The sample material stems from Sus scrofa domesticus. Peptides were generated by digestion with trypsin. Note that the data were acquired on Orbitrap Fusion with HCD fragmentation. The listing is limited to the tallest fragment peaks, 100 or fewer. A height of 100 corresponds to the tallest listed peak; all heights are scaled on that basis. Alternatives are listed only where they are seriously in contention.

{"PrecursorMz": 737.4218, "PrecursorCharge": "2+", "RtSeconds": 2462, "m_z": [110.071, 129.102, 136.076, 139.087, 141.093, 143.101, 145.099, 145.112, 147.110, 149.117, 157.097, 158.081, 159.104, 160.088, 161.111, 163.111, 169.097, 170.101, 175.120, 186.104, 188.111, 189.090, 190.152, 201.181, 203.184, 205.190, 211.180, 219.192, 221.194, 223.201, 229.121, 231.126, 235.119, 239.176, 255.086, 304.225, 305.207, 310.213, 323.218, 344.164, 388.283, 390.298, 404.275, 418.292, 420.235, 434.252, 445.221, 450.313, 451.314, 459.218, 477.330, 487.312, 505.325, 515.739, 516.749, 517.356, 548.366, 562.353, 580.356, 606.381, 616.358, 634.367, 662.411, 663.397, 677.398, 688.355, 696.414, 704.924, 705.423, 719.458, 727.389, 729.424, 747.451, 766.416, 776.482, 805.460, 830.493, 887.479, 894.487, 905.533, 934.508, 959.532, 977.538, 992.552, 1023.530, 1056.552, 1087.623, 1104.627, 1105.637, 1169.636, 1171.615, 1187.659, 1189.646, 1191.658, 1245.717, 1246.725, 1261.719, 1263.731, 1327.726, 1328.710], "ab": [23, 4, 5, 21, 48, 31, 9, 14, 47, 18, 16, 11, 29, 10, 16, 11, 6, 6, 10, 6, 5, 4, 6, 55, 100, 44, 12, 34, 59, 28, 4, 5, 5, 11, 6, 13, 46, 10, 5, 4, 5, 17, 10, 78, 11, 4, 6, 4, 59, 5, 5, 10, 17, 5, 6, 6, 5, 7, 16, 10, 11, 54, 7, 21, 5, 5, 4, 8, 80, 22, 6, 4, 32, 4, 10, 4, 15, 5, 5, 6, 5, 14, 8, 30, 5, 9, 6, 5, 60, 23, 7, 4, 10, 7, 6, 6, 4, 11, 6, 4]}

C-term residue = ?
Lysine, i.e. K.

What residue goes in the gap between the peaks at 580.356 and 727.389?
With a residue mass of 147.035, methionine (M) with oxidation matches the gap of 147.033.

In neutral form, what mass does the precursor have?
Multiplying (m/z − 1.00728) by 2 gives a neutral mass of 1472.829 Da.

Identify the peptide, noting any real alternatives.
[+304.2054]-LSEIM[+15.9949]EK[+304.2054], confident, 99%

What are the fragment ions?
390.298 (a1), 418.292 (b1), 451.314 (y1), 477.330 (a2), 487.312 (b2-H2O), 505.325 (b2), 562.353 (y2-H2O), 580.356 (y2), 606.381 (a3), 616.358 (b3-H2O), 634.367 (b3), 663.397 (y3-CH4SO), 705.423 (precursor-CH4SO^2+), 719.458 (a4), 727.389 (y3), 747.451 (b4), 776.482 (y4-CH4SO), 894.487 (b5), 959.532 (b6-CH4SO), 992.552 (y6-CH4SO), 1023.530 (b6), 1056.552 (y6)

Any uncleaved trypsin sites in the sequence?
It has none.

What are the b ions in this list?
b1, b2, b3, b4, b5 and b6.

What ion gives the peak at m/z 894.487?
Ion b5 is the peak at m/z 894.487: the first 5 residues (LSEIM), charge 1+.

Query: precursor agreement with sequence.
That is an error of -5.4 ppm, since the calculated m/z is 737.4258.